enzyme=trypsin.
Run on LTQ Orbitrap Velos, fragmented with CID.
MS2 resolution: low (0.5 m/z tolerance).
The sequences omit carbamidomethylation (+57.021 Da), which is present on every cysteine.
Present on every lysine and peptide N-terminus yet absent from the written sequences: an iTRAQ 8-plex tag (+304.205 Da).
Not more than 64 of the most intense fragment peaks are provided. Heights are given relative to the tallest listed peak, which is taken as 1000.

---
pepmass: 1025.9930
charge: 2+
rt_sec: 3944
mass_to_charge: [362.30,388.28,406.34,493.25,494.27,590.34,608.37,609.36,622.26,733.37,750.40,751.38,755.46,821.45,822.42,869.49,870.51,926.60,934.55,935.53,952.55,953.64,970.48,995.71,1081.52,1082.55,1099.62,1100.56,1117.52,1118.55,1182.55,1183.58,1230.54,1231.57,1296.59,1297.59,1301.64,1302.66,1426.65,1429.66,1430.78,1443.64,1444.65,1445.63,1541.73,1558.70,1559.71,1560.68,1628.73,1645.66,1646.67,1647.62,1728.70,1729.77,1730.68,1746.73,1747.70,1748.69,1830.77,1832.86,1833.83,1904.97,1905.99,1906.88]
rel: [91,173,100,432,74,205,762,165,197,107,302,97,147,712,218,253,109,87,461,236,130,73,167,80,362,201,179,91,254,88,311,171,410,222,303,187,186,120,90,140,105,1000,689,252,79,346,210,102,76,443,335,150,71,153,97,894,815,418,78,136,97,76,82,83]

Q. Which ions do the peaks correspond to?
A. b(1) at 406.34, y(4) or b(2) at 493.25, b(3)-H2O at 590.34, b(3) at 608.37, b(3) isotope at 609.36, y(5) at 622.26, y(6)-NH3 at 733.37, y(6) at 750.40, y(6) isotope at 751.38, b(4) at 755.46, y(7) at 821.45, y(7) isotope at 822.42, b(5) at 869.49, b(5) isotope at 870.51, y(8) at 934.55, y(8) isotope at 935.53, b(6)-H2O at 952.55, b(6)-H2O isotope at 953.64, b(6) at 970.48, y(9) at 1081.52, y(9) isotope at 1082.55, b(7)-H2O at 1099.62, b(7) at 1117.52, b(7) isotope at 1118.55, y(10) at 1182.55, y(10) isotope at 1183.58, b(8) at 1230.54, b(8) isotope at 1231.57, y(11) at 1296.59, y(11) isotope at 1297.59, b(9) at 1301.64, b(9) isotope at 1302.66, y(12)-NH3 at 1426.65, b(10) at 1429.66, b(10) isotope at 1430.78, y(12) at 1443.64, y(12) isotope at 1444.65, y(13) at 1558.70, y(13) isotope at 1559.71, y(14)-NH3 at 1628.73, y(14) at 1645.66, y(14) isotope at 1646.67

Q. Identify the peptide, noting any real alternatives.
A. TSDFNTFLAQEGCTR, 0.99

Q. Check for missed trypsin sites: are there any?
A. It has none.

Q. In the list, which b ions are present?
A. b1, b3, b4, b5, b6, b7, b8, b9 and b10.

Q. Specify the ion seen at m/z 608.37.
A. Assignment for m/z 608.37: b(3), i.e. the first 3 residues (TSD), charge 1+.

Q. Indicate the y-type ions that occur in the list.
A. y5, y6, y7, y8, y9, y10, y11, y12, y13 and y14.